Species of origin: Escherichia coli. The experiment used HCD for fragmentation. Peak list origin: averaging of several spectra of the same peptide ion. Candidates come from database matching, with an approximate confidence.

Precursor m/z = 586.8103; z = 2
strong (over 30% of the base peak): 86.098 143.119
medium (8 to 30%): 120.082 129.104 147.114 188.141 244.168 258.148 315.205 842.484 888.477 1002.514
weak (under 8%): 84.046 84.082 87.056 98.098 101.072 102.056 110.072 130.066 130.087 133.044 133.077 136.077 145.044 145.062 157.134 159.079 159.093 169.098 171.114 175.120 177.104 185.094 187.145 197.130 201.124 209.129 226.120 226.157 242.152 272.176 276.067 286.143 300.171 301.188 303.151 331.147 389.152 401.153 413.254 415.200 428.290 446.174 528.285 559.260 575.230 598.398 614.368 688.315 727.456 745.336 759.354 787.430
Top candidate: (+57.02)-LC(+57.02)DLWLAPK (99%)
Calculated mass: 1171.6060 Da | Matched intensity: 70% | From protein: Respiratory nitrate reductase 1 alpha chain (narG, P09152)
Ion assignments: 147.114 y1, 244.168 y2, 315.205 y3, 428.290 y4, 614.368 y5, 727.456 y6, 842.484 y7, 1002.514 y8, 171.114 b1, 331.147 b2, 446.174 b3, 559.260 b4, 745.336 b5, 129.104 y1-H2O, 130.087 y1-NH3, 226.157 y2-H2O, 143.119 a1, 303.151 a2, 169.098 int. AP, 272.176 int. LW-CO, 276.067 int. C(+57.02)D, 300.171 int. LW, 389.152 int. C(+57.02)DL, 413.254 int. LWL, 415.200 int. DLW, 528.285 int. DLWL, 575.230 int. C(+57.02)DLW, 84.082 imm. K-NH3, 86.098 imm. L/I, 133.044 imm. C(cam), 159.093 imm. W